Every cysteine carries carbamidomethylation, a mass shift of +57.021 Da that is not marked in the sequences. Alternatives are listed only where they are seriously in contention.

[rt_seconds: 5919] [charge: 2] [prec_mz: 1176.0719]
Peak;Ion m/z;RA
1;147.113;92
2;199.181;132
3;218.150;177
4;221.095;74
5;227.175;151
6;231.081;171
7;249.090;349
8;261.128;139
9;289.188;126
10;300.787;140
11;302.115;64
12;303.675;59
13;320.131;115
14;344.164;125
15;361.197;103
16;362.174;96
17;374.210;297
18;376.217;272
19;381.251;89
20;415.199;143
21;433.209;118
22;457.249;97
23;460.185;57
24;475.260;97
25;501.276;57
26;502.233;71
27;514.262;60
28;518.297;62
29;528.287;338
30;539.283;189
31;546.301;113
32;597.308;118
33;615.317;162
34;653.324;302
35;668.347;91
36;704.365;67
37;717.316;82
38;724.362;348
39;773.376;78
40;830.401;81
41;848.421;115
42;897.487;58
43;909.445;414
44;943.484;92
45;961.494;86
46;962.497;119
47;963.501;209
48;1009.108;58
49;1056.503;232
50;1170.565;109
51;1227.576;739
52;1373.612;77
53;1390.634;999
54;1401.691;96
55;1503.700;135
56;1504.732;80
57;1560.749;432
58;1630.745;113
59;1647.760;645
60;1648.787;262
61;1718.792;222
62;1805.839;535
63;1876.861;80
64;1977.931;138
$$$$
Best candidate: IIM[+15.9949]TASASGIYGNFGQANYSAAK
P(correct): 99%
Elemental formula: C103H159N27O34S
Bond coverage: 20 of 22
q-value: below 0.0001
Protein match: Peroxisomal multifunctional enzyme type 2 (Hsd17b4, P97852)
Position in protein: 146-168
Taxon: Rattus norvegicus
Precursor neutral mass: 2350.129 Da
Order not shown by the fragments: G15-Q16
Peak labels:
y1	147.113
y2	218.150
y3	289.188
y4	376.217
y5	539.283
y6	653.324
y7	724.362
y9	909.445
y10	1056.503
y11	1170.565
y12	1227.576
y13	1390.634
y14	1503.700
y15	1560.749
y16	1647.760
y17	1718.792
y18	1805.839
y19	1876.861
y20	1977.931
b2	227.175
b3	374.210
b4	475.260
b5	546.301
b7	704.365
b9	848.421
b10	961.494
y13-NH3	1373.612
y16-NH3	1630.745
b4-H2O	457.249
b5-H2O	528.287
b6-H2O	615.317
b8-H2O	773.376
b9-H2O	830.401
b10-H2O	943.484
a2	199.181
a5	518.297
int. M[+15.9949]T-CO	221.095
int. M[+15.9949]T-H2O	231.081
int. M[+15.9949]T	249.090
int. IM[+15.9949]	261.128
int. IM[+15.9949]T-H2O	344.164
int. IM[+15.9949]T	362.174
int. IM[+15.9949]TA	433.209

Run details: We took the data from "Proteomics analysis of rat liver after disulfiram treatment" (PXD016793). Sampled organism(s): Rattus norvegicus. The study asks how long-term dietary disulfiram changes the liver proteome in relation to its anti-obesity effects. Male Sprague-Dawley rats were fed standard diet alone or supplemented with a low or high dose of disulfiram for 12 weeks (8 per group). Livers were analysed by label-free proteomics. The sample: strain: Sprague-Dawley; material: liver; treatment: disulfiram; dose: 100 mg/kg body weight; medium: standard diet; time: 12 weeks. enzyme=trypsin. The measurements used Q Exactive as the mass spectrometer and HCD for fragmentation.